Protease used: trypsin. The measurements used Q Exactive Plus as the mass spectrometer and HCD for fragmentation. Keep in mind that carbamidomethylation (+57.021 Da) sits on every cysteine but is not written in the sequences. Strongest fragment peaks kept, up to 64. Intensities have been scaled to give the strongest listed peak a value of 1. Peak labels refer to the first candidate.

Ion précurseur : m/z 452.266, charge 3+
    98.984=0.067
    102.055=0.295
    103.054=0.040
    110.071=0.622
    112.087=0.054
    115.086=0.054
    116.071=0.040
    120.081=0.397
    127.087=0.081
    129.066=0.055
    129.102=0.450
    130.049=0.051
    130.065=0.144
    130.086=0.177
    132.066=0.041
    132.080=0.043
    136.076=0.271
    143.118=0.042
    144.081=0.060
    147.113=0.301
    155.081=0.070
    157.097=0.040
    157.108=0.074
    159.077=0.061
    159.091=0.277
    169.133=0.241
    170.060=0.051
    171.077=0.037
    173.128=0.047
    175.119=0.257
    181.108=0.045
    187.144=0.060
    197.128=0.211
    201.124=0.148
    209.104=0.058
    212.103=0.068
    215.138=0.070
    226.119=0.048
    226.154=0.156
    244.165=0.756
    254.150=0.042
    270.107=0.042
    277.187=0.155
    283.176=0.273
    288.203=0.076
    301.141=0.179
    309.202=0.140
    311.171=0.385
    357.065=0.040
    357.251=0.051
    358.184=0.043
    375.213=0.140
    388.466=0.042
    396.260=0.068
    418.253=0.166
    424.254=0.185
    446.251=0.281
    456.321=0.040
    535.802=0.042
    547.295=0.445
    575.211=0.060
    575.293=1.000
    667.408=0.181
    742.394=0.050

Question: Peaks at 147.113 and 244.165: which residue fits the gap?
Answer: That is a gap of 97.052, so it matches proline (P) (residue mass 97.053).

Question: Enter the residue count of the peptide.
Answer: 13 residues in total.

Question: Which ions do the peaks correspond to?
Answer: y1 = 147.113, y2 = 244.165, y3 = 357.251, y4 = 456.321, y5 2+ = 277.187, y7 = 667.408, b3 = 375.213, b4 = 446.251, b5 = 575.293, y1-H2O = 129.102, y1-NH3 = 130.086, y2-H2O = 226.154, b2-NH3 2+ = 144.081, b3-NH3 = 358.184, a4 = 418.253, a5 = 547.295, int. GGP = 212.103, int. GPV = 254.150, int. GGPV = 311.171, E immonium = 102.055, R-NH3 immonium = 112.087, F immonium = 120.081

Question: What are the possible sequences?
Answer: RFAAEIGGPVIPK
Confidence: 0.99